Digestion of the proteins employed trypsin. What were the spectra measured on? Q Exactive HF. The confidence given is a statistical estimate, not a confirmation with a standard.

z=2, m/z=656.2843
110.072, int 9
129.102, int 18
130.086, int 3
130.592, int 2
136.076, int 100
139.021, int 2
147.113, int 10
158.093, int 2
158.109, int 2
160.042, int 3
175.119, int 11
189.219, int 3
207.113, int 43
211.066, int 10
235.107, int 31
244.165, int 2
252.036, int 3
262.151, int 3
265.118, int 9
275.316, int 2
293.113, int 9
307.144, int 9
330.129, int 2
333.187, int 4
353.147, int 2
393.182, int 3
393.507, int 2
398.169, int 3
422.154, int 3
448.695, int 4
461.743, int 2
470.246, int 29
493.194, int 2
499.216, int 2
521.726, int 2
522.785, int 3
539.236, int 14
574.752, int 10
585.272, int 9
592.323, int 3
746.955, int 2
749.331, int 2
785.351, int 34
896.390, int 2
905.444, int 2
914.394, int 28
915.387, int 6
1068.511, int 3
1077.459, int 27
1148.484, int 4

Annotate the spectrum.
136.076 imm. Y; 207.113 a2; 785.351 y7; 235.107 b2; 470.246 y4; 914.394 y8; 1077.459 y9; 539.236 y9++; 175.119 y1; 574.752 y10++; 293.113 internal-YE; 265.118 internal-YE-CO; 110.072 imm. H; 585.272 y5; 448.695 y8-H2O++; 1148.484 y10; 333.187 y3; 393.182 y7++; 262.151 y2; 398.169 b3; 422.154 internal-YEE; 896.390 y8-H2O; 158.093 y1-NH3; 493.194 internal-AYEE; 330.129 internal-EEA

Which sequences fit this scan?
YAYEEADHASR [99%]

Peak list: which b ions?
b2 and b3.

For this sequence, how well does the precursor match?
The calculated m/z comes out at 656.2836, for an error of +1.0 ppm.